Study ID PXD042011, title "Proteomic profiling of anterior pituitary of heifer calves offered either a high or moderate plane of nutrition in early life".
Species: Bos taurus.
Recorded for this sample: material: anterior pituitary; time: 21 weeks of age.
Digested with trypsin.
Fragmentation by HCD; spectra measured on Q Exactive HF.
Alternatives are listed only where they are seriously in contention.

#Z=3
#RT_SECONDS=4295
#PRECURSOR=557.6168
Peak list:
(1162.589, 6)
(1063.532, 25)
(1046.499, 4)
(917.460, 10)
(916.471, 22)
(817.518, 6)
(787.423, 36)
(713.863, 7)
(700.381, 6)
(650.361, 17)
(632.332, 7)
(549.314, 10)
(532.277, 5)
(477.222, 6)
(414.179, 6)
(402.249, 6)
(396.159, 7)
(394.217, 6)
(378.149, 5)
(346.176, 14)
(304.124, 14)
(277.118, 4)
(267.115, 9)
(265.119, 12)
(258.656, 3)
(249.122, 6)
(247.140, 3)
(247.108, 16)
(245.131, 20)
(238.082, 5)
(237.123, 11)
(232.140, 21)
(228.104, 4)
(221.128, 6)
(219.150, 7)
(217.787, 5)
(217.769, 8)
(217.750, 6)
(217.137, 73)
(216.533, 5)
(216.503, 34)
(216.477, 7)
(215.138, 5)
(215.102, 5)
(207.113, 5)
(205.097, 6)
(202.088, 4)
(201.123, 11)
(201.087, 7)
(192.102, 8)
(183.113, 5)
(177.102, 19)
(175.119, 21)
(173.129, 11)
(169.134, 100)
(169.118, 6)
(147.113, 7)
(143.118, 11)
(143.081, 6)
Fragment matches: {"175.119": "y1", "402.249": "y3", "549.314": "y4", "650.361": "y5", "787.423": "y6", "394.217": "y6++", "916.471": "y7", "1063.532": "y8", "532.277": "y8++", "1162.589": "y9", "632.332": "y10++", "713.863": "y11++", "245.131": "b2", "1046.499": "y8-NH3", "217.137": "a2", "378.149": "int(MYT-H2O)", "396.159": "int(MYT)", "414.179": "int(FEH)"}
Best candidate: IMYTVFEHTFQVR
Estimated confidence: 0.99
Mods: none | Formula: C78H115N19O20S | Precursor mass error: -0.0 ppm | Bond coverage: 10 of 12 | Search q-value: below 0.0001 | Observed mass: 1669.829 Da | Order not shown by the fragments: I1-M2, Q11-V12